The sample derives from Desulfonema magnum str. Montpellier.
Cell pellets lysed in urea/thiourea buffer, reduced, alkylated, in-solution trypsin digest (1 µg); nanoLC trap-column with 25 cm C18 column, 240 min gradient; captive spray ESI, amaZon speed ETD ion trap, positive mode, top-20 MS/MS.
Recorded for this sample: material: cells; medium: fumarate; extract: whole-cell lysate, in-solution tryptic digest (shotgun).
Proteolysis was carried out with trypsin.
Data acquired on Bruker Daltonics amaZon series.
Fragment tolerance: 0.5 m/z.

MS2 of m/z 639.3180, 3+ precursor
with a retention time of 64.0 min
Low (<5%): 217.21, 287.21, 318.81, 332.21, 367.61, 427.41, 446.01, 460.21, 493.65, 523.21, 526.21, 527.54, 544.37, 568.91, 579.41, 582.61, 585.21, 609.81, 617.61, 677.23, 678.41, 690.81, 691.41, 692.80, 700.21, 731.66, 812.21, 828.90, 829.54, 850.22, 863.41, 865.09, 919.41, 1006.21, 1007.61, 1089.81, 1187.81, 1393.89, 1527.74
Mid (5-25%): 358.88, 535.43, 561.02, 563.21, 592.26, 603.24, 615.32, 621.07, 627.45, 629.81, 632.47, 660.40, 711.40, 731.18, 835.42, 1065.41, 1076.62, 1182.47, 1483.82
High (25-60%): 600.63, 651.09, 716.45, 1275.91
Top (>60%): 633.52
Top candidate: RTDDYAYTTLTPGAENK, 0.85
PTMs: none
Molecular formula: C82H126N22O31
Mass error: +18.9 ppm
Intensity explained: 29%
Protein match: HTH domain-containing protein, Cro/C1-type and Cupin domain-containing (dnm_054740, A0A975BPU2)
Organism: Desulfonema magnum
Observed mass: 1914.932 Da
Fragment assignments:
- 358.88: y7^2
- 493.65: b8^2
- 535.43: b9-18^2
- 544.37: b9^2
- 600.63: b10^2
- 615.32: y6
- 651.09: b5 or b11^2
- 716.45: y7
- 829.54: y8
- 1182.47: b10-18